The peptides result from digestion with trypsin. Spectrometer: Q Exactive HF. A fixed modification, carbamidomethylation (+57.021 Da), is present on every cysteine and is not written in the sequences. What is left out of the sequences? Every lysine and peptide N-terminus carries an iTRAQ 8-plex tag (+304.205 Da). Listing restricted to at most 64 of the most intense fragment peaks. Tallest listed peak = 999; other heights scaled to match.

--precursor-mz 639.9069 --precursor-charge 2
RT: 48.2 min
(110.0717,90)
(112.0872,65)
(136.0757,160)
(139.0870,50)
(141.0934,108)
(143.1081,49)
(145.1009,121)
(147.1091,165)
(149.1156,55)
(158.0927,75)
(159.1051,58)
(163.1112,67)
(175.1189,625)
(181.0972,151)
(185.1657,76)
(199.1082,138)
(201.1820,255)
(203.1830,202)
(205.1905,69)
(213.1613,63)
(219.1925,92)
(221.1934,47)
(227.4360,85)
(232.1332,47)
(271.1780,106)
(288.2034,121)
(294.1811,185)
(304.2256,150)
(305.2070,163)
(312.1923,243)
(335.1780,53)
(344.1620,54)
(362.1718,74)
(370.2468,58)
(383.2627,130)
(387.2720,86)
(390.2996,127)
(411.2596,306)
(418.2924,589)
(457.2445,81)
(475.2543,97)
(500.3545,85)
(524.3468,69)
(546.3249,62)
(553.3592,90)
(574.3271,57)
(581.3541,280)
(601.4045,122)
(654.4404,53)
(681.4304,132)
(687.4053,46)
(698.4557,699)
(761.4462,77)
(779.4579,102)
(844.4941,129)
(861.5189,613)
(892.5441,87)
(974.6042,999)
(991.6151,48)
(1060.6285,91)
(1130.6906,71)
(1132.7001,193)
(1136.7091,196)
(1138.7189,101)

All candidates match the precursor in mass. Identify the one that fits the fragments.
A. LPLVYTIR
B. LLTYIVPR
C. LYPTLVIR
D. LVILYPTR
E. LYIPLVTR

Select C (LYPTLVIR).

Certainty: near certain
Fragment ions: 175.1189 -> y1 +R | 288.2034 -> y2 +I | 387.2720 -> y3 +V | 500.3545 -> y4 +L | 601.4045 -> y5 +T | 698.4557 -> y6 +P | 861.5189 -> y7 +Y | 418.2924 -> b1 +L | 581.3541 -> b2 +Y | 779.4579 -> b4 +PT | 892.5441 -> b5 +L | 991.6151 -> b6 +V | 158.0927 -> y1-NH3 | 271.1780 -> y2-NH3 | 370.2468 -> y3-NH3 | 681.4304 -> y6-NH3 | 844.4941 -> y7-NH3 | 761.4462 -> b4-H2O | 390.2996 -> a1 | 553.3592 -> a2 | 181.0972 -> internal PT-H2O | 185.1657 -> internal LV-CO | 199.1082 -> internal PT | 213.1613 -> internal LV | 294.1811 -> internal PTL-H2O | 312.1923 -> internal PTL | 344.1620 -> internal YPT-H2O | 362.1718 -> internal YPT | 411.2596 -> internal PTLV | 475.2543 -> internal YPTL | 524.3468 -> internal PTLVI | 112.0872 -> imm(R-NH3) | 136.0757 -> imm(Y)